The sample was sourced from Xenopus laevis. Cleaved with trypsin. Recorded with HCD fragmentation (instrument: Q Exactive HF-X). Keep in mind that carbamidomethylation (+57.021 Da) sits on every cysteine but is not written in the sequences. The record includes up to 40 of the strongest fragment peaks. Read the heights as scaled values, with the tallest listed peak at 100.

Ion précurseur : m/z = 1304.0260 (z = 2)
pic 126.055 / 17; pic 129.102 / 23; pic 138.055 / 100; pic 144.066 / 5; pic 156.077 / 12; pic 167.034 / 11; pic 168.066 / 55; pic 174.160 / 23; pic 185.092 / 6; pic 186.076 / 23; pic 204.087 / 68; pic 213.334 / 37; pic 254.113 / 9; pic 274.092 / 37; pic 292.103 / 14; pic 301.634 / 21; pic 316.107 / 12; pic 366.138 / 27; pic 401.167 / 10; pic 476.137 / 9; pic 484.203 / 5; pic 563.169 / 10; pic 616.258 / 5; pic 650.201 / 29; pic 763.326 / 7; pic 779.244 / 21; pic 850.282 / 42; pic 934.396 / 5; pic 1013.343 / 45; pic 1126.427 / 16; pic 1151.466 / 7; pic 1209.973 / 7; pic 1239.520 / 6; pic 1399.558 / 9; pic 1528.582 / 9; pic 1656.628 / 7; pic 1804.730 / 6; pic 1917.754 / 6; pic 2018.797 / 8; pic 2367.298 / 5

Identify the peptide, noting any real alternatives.
1. STPSSETNFQECLLYAESSCCH [99%]

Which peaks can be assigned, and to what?
156.08: y1
316.11: y2
401.17: int. PSSE
476.14: y3
563.17: y4
616.26: int. PSSETN
650.20: y5
779.24: y6
850.28: y7
1013.34: y8
1126.43: y9
1209.97: y20^2+
1239.52: y10
1528.58: y12
1917.75: y15
2018.80: y16

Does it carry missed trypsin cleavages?
Missed sites: 0.

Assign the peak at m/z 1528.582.
m/z 1528.582 is assigned as y12, that is, the last 12 residues (ECLLYAESSCCH), charge 1+.